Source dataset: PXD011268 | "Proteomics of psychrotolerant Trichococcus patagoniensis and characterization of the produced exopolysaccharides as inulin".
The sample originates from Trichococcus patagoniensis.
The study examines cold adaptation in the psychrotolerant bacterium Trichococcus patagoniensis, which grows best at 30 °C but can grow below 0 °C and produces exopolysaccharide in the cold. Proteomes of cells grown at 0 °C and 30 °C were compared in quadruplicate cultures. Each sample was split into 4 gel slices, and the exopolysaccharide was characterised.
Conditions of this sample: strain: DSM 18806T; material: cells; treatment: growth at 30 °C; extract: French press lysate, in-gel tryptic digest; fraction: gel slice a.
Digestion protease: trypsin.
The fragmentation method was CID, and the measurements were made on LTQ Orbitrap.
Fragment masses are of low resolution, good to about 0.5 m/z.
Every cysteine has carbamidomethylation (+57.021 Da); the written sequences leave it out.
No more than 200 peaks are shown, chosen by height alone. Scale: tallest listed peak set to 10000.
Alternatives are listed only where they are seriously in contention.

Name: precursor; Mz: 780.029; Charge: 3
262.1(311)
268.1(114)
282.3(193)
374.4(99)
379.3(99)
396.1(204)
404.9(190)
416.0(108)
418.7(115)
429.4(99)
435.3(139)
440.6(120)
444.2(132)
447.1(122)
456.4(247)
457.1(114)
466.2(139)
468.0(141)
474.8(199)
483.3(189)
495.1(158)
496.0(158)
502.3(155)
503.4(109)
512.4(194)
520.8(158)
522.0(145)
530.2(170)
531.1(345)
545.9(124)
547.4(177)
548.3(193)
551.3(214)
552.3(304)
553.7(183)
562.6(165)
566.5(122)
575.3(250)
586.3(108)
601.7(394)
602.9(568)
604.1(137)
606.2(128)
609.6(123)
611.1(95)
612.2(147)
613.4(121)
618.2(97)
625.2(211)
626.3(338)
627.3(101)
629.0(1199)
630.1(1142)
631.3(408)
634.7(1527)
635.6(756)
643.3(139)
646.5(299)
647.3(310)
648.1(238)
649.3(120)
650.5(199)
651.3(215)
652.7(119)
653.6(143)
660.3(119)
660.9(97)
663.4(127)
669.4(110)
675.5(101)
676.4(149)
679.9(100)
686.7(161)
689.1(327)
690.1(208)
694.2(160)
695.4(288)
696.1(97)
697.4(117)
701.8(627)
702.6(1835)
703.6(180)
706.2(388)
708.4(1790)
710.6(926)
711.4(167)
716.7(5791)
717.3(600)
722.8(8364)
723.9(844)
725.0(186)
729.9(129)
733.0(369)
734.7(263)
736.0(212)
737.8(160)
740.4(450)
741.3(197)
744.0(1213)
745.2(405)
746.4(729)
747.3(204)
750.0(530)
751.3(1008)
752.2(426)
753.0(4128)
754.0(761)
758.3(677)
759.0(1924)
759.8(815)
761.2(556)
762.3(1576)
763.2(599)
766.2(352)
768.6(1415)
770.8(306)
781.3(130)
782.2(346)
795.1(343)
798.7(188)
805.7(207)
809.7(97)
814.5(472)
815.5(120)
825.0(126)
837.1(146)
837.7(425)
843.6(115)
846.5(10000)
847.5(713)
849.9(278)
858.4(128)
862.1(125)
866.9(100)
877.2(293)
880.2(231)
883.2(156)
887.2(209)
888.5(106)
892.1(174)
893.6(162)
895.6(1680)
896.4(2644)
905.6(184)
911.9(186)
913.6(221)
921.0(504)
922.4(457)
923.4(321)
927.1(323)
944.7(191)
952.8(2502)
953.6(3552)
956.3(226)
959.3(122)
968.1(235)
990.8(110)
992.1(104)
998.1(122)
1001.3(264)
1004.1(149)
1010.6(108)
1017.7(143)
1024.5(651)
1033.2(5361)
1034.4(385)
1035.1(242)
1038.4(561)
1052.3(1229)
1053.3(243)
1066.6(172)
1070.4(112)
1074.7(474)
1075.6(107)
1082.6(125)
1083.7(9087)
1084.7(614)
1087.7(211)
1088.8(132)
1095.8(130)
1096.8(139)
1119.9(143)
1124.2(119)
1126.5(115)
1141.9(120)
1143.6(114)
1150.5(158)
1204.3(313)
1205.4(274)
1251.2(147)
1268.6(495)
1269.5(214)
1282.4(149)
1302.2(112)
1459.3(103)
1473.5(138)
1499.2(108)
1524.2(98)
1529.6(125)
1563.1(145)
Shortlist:
- TATCNVEFFPM(+15.99)LCGSAFKNK | 0.99
Mods: oxidation on M11; Intensity explained: 42%; Cleavages seen: 9 of 19; Protein match: Elongation factor G (fusA, A0A2T5IP98); Protein positions: 247-266; Precursor neutral mass: 2337.065 Da; Order taken from the database: T1-A2, E7-F8, P10-M11, L12-C13, G14-K20
Annotation: y7 = 751.3, y9 = 1024.5, y11 = 1268.6, y11(2+) = 634.7, y12(2+) = 708.4, y14(2+) = 846.5, y15(2+) = 896.4, y16(2+) = 952.8, y17(2+) = 1033.2, y18(2+) = 1083.7, y18(3+) = 722.8, b6 = 647.3, b7-H2O = 758.3, b9-H2O = 1052.3, y7 13C = 752.2, b9-H2O 13C = 1053.3, y11 13C = 1269.5